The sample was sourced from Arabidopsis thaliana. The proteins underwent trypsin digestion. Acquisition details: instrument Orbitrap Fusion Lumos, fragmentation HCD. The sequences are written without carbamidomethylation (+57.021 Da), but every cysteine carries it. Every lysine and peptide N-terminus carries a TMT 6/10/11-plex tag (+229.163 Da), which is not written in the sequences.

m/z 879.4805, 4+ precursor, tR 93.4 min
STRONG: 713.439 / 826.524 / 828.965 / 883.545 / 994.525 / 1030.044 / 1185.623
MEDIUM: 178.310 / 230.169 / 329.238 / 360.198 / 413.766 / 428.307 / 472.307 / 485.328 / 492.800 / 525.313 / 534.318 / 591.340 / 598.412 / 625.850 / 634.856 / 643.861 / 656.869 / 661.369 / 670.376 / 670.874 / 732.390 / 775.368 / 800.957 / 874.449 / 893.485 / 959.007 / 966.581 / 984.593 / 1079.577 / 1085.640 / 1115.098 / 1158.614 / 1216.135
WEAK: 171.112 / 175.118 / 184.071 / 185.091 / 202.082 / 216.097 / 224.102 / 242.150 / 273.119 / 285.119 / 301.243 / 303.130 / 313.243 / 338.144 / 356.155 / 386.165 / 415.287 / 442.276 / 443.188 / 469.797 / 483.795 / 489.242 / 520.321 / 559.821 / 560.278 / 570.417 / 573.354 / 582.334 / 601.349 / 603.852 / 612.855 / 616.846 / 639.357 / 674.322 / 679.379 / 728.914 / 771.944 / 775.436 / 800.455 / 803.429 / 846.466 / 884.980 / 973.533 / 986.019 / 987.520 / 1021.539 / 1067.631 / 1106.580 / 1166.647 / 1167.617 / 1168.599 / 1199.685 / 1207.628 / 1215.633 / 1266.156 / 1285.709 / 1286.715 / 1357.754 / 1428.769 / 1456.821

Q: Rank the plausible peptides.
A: VVGIDLGTTNSAVAAMEGGKPTIVTNAEGQR
Estimated probability: 99%
Alternative assignments: nothing close

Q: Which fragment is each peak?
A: 175.12 = y1, 360.20 = y3, 489.24 = y4, 560.28 = y5, 674.32 = y6, 775.37 = y7, 987.52 = y9, 1185.62 = y11, 771.94 = y12²⁺, 800.46 = y13²⁺, 828.97 = y14²⁺, 893.49 = y15²⁺, 959.01 = y16²⁺, 994.53 = y17²⁺, 1030.04 = y18²⁺, 1079.58 = y19²⁺, 1115.10 = y20²⁺, 1158.61 = y21²⁺, 1215.63 = y22²⁺, 1266.16 = y23²⁺, 329.24 = b1, 428.31 = b2, 485.33 = b3, 598.41 = b4, 713.44 = b5, 826.52 = b6, 883.55 = b7, 984.59 = b8, 1085.64 = b9, 1199.69 = b10, 1286.72 = b11, 1357.75 = b12, 1456.82 = b13, 1167.62 = y11-H2O, 1168.60 = y11-NH3, 884.98 = y15-NH3²⁺, 986.02 = y17-NH3²⁺, 1021.54 = y18-NH3²⁺, 1106.58 = y20-NH3²⁺, 966.58 = b8-H2O, 1067.63 = b9-H2O, 301.24 = a1, 570.42 = a4, 171.11 = internal-GI, 184.07 = internal-NS-H2O, 202.08 = internal-NS, 216.10 = internal-TN, 242.15 = internal-AVA, 273.12 = internal-NSA, 285.12 = internal-TNS-H2O, 303.13 = internal-TNS, 386.17 = internal-AEGQ, 415.29 = internal-GK, 472.31 = internal-GGK, 601.35 = internal-EGGK, 230.17 = whole tag, 800.96 = y13²⁺ M+1, 1216.14 = y22²⁺ M+1

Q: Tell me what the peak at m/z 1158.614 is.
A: What appears at m/z 1158.614 is y21²⁺, namely the last 21 residues (SAVAAMEGGKPTIVTNAEGQR), charge 2+.

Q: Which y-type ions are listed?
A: y1, y3, y4, y5, y6, y7, y9, y11, y12, y13, y14, y15, y16, y17, y18, y19, y20, y21, y22 and y23.